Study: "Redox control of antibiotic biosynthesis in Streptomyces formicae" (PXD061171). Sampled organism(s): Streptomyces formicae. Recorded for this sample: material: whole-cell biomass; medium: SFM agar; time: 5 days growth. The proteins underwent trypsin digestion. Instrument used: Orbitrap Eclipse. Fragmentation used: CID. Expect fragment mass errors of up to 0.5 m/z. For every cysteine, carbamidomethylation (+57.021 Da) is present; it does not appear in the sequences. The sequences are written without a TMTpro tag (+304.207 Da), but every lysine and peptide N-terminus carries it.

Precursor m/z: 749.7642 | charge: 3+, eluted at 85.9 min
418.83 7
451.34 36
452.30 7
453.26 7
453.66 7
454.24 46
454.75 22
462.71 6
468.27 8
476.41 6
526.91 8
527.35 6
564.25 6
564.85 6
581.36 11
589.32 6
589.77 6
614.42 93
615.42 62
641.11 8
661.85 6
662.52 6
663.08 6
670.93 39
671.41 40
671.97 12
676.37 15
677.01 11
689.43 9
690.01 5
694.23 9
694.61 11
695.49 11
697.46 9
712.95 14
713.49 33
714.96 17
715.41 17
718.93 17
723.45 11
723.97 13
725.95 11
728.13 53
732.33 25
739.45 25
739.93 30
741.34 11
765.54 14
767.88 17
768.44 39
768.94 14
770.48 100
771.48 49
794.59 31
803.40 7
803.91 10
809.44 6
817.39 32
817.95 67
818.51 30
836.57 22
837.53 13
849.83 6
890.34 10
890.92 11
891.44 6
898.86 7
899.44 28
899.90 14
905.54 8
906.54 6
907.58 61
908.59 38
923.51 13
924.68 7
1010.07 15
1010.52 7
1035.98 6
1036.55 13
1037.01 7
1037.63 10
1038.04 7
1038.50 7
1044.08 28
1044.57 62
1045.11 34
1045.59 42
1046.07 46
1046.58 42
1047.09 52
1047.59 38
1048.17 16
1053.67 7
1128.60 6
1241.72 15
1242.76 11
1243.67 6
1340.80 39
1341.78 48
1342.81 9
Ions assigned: [(451.34, "y1"), (452.30, "y1 M+1"), (468.27, "b1"), (526.91, "b7-H2O^2"), (581.36, "b2"), (589.32, "y8^2"), (614.42, "y2"), (663.08, "y9^2"), (670.93, "b10^2"), (676.37, "b3-H2O"), (694.61, "b3"), (695.49, "y3-H2O"), (697.46, "y10-H2O^2"), (713.49, "y3"), (739.45, "b11^2"), (765.54, "b4"), (767.88, "b12^2"), (770.48, "y4"), (771.48, "y4 M+1"), (817.95, "b13^2"), (836.57, "b5"), (837.53, "b5 M+1"), (905.54, "b6-H2O"), (906.54, "b6-H2O M+1"), (907.58, "y5"), (908.59, "y5 M+1"), (923.51, "b6"), (924.68, "b6 M+1"), (1241.72, "b9"), (1242.76, "b9 M+1"), (1340.80, "b10")]
Ranked matches: {"YLLAASFGNVHGVYK": 0.99}
Modifications: only the fixed ones | Chemical formula: C94[13C]14H165N21[15N]4O26 | Calculated mass: 2246.2709 Da | Precursor error: -0.0 ppm | Intensity explained: 39% | Residues whose order the peaks leave open: G8-N9